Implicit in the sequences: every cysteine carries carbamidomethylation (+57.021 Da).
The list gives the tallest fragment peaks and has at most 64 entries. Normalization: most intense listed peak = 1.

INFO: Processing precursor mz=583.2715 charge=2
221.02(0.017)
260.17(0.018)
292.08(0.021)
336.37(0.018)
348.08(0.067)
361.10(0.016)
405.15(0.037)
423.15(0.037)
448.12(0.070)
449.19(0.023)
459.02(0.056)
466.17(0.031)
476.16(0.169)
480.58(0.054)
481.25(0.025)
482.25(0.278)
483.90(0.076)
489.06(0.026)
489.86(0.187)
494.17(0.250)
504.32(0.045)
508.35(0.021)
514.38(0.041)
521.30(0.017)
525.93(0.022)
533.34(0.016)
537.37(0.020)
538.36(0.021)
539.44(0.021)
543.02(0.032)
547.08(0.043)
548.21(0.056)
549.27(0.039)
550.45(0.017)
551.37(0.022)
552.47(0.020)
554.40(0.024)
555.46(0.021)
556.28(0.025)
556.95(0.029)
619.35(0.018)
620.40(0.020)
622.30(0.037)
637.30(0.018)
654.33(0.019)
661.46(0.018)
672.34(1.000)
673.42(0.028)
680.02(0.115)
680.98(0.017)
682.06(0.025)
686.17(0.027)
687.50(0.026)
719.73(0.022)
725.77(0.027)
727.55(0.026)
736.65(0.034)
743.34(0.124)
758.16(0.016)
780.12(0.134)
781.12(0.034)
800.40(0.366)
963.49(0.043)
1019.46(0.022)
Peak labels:
260.17,y2
348.08,b3-H2O
405.15,b4-H2O
423.15,b4
466.17,a5
476.16,b5-H2O
482.25,y9++
494.17,b5
504.32,y4
654.33,y6-H2O
672.34,y6
673.42,y6 13C
743.34,y7
800.40,y8
963.49,y9
1019.46,b10
Best match: N(+0.98)SYGAPAEDIK
Posterior probability: 99%
Chemical formula: C50H76N12O20; Share of listed intensity explained: 60%; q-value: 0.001; Observed mass: 1164.528 Da; Order not shown by the fragments: N1-S2, P6-A7, E8-D9

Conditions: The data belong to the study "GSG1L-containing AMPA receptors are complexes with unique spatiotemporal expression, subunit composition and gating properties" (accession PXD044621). Organism of origin: Rattus norvegicus. Sample details: material: brain membranes; extract: affinity purified protein complexes, in-gel tryptic digest. Proteins were cut into peptides with trypsin. Recorded on LTQ Orbitrap Elite. Expect fragment mass errors of up to 0.5 m/z.